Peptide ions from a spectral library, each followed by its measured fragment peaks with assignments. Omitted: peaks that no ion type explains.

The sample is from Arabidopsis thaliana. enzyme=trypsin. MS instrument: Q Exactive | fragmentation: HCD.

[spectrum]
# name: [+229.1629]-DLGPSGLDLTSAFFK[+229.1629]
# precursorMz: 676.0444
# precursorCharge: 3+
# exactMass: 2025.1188
120.080: 701 imm(F)
230.169: 866 intact tag
286.141: 127 int. GLD
376.273: 999 y1
458.278: 136 b2
515.298: 512 b3
516.310: 158 b3 isotope
523.339: 928 y2
670.411: 490 y3
699.391: 302 b5
741.442: 220 y4
756.406: 676 b6
828.471: 205 y5
984.511: 770 b8
ID confidence: secure

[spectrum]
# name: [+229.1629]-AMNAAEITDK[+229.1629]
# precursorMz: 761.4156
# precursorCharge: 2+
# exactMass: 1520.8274
230.169: 999 intact tag
273.213: 72 a1
301.206: 166 b1
376.274: 688 y1
432.248: 91 b2
491.301: 83 y2
518.286: 61 a3
546.290: 113 b3
589.338: 75 a4
592.345: 95 y3
617.327: 110 b4
688.362: 86 b5
705.429: 70 y4
752.417: 130 precursor-H2O²⁺
817.399: 236 b6
905.516: 108 y6
930.478: 127 b7
1146.560: 124 b9
1221.620: 62 y9
ID confidence: secure